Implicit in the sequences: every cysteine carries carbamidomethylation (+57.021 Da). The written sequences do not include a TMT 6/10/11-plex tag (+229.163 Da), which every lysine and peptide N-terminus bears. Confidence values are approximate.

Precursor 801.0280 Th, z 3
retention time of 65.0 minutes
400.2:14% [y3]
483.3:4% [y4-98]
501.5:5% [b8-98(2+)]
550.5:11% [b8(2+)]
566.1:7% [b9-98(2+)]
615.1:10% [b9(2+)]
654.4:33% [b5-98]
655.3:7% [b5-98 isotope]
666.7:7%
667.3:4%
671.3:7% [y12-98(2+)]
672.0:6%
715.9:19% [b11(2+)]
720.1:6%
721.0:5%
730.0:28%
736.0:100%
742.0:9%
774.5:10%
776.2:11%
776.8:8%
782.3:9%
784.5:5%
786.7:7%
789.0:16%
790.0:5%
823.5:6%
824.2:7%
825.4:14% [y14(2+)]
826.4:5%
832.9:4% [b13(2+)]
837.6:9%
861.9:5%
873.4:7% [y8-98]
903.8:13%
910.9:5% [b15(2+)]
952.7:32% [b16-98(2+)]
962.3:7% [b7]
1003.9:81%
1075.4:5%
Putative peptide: GGLNT[Phospho]PLHESDFSGVT[Phospho]PQR
ID confidence: 95%
Mods: phosphorylation on T5 and phosphorylation on T16
Formula: C94[13C]4H156N27[15N]O38P2
Calculated monoisotopic mass: 2400.0715 Da
Cleavages seen: 8 of 18
Protein match: Cell division cycle 5-like protein (CDC5L, Q99459)
Organism: Homo sapiens

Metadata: Sample source (organism): Homo sapiens. The study examines how short (3 h) amino acid withdrawal remodels the phosphoproteome of cytosolic and nuclear fractions of HEK293T cells. Fractionated samples from fed and starved cells were combined by TMT labelling, enriched for phosphopeptides and split into high-pH fractions. Sample conditions: strain: HEK293T; material: cells; extract: phosphopeptide enrichment (Fe-NTA); fraction: 3. The digestion used trypsin. MS/MS on Orbitrap Fusion Lumos, fragmentation by CID. MS2 resolution: low (0.5 m/z tolerance).